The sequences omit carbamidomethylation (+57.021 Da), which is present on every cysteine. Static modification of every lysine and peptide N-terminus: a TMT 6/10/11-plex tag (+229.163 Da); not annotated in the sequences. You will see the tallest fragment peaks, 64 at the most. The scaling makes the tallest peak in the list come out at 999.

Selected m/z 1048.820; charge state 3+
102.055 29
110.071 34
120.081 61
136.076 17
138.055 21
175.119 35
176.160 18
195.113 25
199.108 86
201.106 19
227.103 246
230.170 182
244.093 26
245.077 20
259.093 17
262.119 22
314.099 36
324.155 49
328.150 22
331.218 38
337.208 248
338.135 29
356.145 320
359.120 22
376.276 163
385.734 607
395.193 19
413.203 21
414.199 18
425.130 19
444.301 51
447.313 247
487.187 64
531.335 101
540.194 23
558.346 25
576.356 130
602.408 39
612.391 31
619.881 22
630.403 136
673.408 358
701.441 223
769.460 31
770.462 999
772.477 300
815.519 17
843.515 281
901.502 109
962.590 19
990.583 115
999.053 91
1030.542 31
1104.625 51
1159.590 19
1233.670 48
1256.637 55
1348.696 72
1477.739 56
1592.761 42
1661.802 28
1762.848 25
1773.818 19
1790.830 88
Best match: TLSVAAAFNEDEDS[Phospho]EPEEMPPEAK
Posterior probability: 0.99
Chemical formula: C126[13C]8H209N28[15N]2O52PS
Calculated mass: 3143.4300 Da
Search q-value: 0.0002
Precursor neutral mass: 3143.438 Da
Order not fixed by the main ion series: S14-E15
Ion assignments: 102.055 -> immonium E, 120.081 -> immonium F, 195.113 -> internal PP, 199.108 -> internal EP-CO, 227.103 -> internal EP, 230.170 -> cleaved tag, 244.093 -> internal NE, 245.077 -> internal ED, 259.093 -> internal EE, 262.119 -> internal FN, 324.155 -> internal PPE, 331.218 -> b1, 337.208 -> y4^2+, 338.135 -> internal EPE-H2O, 356.145 -> internal EPE, 359.120 -> internal NED, 376.276 -> y1, 385.734 -> y5^2+, 395.193 -> internal PPEA, 444.301 -> b2, 447.313 -> y2, 487.187 -> internal PEEM, 531.335 -> b3, 558.346 -> y3-H2O, 576.356 -> y3, 602.408 -> a4, 612.391 -> b4-H2O, 630.403 -> b4, 673.408 -> y4, 701.441 -> b5, 770.462 -> y5, 772.477 -> b6, 815.519 -> a7, 843.515 -> b7, 901.502 -> y6, 962.590 -> a8, 990.583 -> b8, 1030.542 -> y7, 1104.625 -> b9, 1159.590 -> y8, 1233.670 -> b10, 1256.637 -> y9, 1348.696 -> b11, 1477.739 -> b12, 1592.761 -> b13, 1790.830 -> b15-H3PO4

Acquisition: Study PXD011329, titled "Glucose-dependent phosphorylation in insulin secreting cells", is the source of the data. Organism of origin: Rattus norvegicus. Experimental condition: strain: INS-1E; material: cell lysate; medium: Krebs-Ringer bicarbonate HEPES buffer; extract: TiO2 phosphopeptide-enriched; multiplexed conditions: high glucose 16.7 mM and low glucose 2.5 mM at 5, 30 and 60 min. Proteolytic enzyme: trypsin. Acquired on LTQ Orbitrap Elite.